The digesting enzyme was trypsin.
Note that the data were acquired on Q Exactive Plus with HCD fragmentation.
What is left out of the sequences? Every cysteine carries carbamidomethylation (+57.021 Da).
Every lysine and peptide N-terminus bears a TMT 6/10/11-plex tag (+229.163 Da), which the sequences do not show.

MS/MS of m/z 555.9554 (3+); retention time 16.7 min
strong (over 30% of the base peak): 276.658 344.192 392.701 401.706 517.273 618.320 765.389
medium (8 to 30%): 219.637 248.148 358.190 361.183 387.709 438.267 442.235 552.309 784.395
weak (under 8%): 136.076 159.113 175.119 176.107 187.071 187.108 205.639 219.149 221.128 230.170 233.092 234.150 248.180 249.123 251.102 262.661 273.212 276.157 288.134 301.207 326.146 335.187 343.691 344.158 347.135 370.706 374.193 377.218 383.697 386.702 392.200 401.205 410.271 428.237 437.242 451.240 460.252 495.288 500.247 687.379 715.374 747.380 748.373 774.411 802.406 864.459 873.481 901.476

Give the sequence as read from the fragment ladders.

With a charge of 3+, the precursor at m/z 555.9554 amounts to 1664.844 Da as a neutral molecule.

Series: y; read from: C-terminus; start: water plus a proton (19.018):
y1 175.119: +156.101 = R
y? 361.183: +186.064 = maybe W, or A + D, or E + G; order not shown
y? 460.252: +99.069 = V
y? 517.273: +57.021 = G
y? 618.320: +101.047 = T
y? 765.389: +147.069 = F
y? 864.459: +99.070 = V
Step from the last y ion to MH+: 801.39 = an open gap

From a start of one proton (1.007), the b ions read from the N-terminal end:
b1 301.207: +300.200 = A with the terminal +229.16
b2 438.267: +137.060 = H
b3 495.288: +57.021 = G
b4 552.309: +57.021 = G
b5 715.374: +163.065 = Y
b6 802.406: +87.032 = S
b7 901.476: +99.070 = V

Reading, N- to C-terminus: AHGGYSVFTGV[186.064 Da]R (unresolved stretches are given as masses).

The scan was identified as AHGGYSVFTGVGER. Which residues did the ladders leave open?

Gap 186.064 -> GE (186.064)
Total: 1664.847 Da calculated, 1664.844 Da from the precursor.

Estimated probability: 99%
Fragment matches: immonium Y (136.076); int. SV-CO (159.113); y(1) (175.119); int. GE (187.071); int. SV (187.108); b(2)++ (219.637); int. FT-CO (221.128); whole tag (230.170); int. YS-H2O (233.092); b(3)++ (248.148); int. FT (249.123); int. YS (251.102); a(1) (273.212); b(4)++ (276.658); b(1) (301.207); y(3)-NH3 (344.158); b(5)++ (358.190); y(3) (361.183); y(7)-H2O++ (374.193); b(6)-H2O++ (392.701); b(6)++ (401.706); a(2) (410.271); b(2) (438.267); b(7)++ (451.240); y(4) (460.252); b(3) (495.288); y(5)-NH3 (500.247); y(5) (517.273); b(4) (552.309); y(6) (618.320); a(5) (687.379); b(5) (715.374); y(7)-H2O (747.380); y(7) (765.389); a(6) (774.411); b(6)-H2O (784.395); b(6) (802.406); y(8) (864.459); a(7) (873.481); b(7) (901.476)